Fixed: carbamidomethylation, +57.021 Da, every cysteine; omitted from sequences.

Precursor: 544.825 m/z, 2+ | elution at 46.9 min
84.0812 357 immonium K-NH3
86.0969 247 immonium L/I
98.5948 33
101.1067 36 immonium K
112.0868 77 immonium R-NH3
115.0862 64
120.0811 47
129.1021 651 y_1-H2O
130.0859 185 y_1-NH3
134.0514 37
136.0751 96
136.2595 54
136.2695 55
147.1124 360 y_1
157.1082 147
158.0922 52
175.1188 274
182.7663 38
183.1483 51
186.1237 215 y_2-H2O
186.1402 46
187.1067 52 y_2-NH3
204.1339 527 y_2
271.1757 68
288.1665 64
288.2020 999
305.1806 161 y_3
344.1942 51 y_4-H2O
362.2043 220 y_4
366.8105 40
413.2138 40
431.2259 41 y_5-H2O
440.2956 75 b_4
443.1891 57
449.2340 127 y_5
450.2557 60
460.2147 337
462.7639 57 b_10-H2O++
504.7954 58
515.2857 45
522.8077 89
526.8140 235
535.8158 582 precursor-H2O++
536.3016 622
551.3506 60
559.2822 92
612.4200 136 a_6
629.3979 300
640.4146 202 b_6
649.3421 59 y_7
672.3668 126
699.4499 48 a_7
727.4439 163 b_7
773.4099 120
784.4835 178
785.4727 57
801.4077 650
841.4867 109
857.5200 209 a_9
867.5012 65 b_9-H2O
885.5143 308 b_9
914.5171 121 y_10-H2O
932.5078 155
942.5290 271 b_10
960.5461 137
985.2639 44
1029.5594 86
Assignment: RLGISLSGTGK
Confidence: 99%
Mods: none
Molecular formula: C46H85N15O15
Matched intensity: 49%
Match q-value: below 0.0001
Protein: Small ribosomal subunit protein uS4 (rpsD, A0ABM5LZZ5)
Position in protein: 14-24
Organism: Bacillus atrophaeus
Neutral mass: 1087.635 Da
Residues the ladder does not order: R1-I4, S5-L6

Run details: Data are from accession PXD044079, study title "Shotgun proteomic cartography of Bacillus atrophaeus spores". The sample was obtained from Bacillus atrophaeus ATCC 9372. Spore proteins briefly migrated on SDS-PAGE, excised as a single band, trypsin digested, and analysed by LC-MS/MS on a Q Exactive HF. Protease used: trypsin. The peptides were measured on Q Exactive HF.